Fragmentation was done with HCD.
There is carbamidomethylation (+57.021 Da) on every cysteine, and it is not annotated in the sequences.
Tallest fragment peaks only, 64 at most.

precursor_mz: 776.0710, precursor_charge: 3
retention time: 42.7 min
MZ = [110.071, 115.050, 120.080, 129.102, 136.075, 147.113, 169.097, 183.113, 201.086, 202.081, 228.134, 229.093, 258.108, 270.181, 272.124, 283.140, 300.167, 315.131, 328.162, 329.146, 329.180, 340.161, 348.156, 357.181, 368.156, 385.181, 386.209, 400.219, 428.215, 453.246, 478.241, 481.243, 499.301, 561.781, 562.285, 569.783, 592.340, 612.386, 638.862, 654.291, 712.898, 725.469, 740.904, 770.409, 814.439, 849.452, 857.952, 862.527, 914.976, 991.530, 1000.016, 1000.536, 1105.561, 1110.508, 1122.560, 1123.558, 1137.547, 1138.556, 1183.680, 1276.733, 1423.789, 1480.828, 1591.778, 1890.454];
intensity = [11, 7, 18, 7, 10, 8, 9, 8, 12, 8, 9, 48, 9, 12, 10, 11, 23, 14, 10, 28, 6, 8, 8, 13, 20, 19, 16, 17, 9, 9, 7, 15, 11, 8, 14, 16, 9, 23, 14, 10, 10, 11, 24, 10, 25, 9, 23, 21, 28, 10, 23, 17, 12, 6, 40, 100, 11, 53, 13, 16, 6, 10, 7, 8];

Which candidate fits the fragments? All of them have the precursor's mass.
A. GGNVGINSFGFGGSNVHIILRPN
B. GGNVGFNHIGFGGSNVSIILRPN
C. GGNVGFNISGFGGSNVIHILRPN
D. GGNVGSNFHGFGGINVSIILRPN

It's A: GGNVGINSFGFGGSNVHIILRPN. Matched b and y ion counts: 18 for A, 9 for B, 14 for C and 9 for D.

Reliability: 0.99
Fragment ions: 229.093: b3; 914.976: y17^2; 814.439: y15^2; 740.904: y14^2; 1000.016: y19^2; 300.167: a4; 857.952: y16^2; 612.386: y5; 862.527: y7; 368.156: b5-17; 385.181: b5; 120.080: imm(F); 386.209: y3; 1276.733: y12; 481.243: b6-17; 638.862: y12^2; 270.181: int. VGI; 110.071: imm(H); 725.469: y6; 499.301: y4; 991.530: y19-17^2; 1480.828: y14; 328.162: b4; 770.409: p-17^3; 228.134: int. IN; 849.452: y16-17^2; 202.081: int. NS; 115.050: b2; 1423.789: y13